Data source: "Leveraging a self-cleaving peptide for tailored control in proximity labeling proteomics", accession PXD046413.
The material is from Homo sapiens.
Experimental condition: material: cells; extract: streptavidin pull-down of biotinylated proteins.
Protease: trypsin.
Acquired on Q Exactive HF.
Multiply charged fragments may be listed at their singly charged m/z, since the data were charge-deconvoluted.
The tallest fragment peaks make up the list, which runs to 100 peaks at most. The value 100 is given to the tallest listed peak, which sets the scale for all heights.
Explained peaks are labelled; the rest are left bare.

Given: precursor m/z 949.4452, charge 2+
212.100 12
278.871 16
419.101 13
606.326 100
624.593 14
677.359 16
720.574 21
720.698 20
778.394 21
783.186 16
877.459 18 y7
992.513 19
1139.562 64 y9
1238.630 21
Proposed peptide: (ac)-MAAADGSLFDNPRTFSR
How sure: 60%
Neutral mass: 1896.876 Da